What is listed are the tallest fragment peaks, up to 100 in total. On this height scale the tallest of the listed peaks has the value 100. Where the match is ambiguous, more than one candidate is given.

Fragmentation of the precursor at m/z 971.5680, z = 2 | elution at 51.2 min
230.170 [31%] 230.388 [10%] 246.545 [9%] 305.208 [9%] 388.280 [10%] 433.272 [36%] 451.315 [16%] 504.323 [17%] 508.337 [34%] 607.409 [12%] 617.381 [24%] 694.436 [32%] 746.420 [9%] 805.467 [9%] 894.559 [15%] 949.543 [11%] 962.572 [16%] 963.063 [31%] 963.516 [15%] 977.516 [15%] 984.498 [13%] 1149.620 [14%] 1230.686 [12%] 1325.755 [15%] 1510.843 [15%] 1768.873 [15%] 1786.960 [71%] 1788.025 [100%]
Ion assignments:
mz,ion
433.272,b1
508.337,y2
694.436,y4
963.063,precursor-NH3^2
617.381,b3
962.572,precursor-H2O^2
451.315,y1
1325.755,y11
894.559,y6
1149.620,b9
607.409,y3
1230.686,b10-H2O
805.467,b5
Best hit: (tmtpro)-QALSTATATVSVGK(tmtpro)
Estimated confidence: confident, 99%
Could also be: -
Elemental formula: C72[13C]14H150N18[15N]4O27 | Error: -9.1 ppm | Matched intensity: 43% | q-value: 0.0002 | Species: Homo sapiens | Precursor neutral mass: 1941.121 Da | Order taken from the database: A2-L3, S4-T5, A6-A8

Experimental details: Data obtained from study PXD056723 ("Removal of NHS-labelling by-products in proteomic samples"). The study's record names Homo sapiens and Bos taurus. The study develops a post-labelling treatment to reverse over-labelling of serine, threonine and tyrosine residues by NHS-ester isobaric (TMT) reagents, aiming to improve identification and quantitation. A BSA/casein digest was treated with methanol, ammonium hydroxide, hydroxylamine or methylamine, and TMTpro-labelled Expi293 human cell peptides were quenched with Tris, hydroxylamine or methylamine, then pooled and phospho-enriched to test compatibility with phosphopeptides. Experimental condition: strain: Expi293; material: cell line tryptic peptides; treatment: Tris quench. Digestion protease: trypsin. Acquisition details: instrument Orbitrap Ascend, fragmentation HCD.